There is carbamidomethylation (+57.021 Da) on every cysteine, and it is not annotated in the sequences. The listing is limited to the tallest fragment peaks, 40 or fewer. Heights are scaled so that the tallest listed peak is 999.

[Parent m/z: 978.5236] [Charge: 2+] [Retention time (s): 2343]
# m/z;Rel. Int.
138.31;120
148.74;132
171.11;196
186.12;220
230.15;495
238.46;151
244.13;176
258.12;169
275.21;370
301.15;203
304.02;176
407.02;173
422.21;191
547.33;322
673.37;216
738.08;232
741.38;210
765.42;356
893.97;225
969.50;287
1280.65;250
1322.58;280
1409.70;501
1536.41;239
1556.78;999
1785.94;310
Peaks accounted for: y2 275.21, y6 765.42, y11 1280.65, y12 1409.70, y13 1556.78, y15 1785.94, b2 171.11, b5 547.33, precursor-H2O²⁺ 969.50, TK internal 230.15, DK internal 244.13
Candidate peptides: {"AVTKFESDVTIVFEDKK": "probable, 90%"}
Cleavages seen: 6 of 16
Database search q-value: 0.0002
Source protein: Phosphocarrier, HPr family (ANACAC_03720, B0MJA8)
Location: 25-41
Organism: Anaerostipes caccae
Stretches of unproven order: A1-V2, T3-K4, S7-I11, V12-D15

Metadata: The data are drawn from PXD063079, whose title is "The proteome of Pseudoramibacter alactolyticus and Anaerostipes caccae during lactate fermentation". Species listed for the study: Anaerostipes caccae and Pseudoramibacter alactolyticus. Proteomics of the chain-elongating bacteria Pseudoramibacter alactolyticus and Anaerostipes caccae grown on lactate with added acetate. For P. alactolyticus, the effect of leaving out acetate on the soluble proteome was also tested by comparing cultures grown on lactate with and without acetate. Sample details: material: cells; time: mid-exponential phase. Protease for the digest: trypsin. Instrument: Q Exactive, HCD.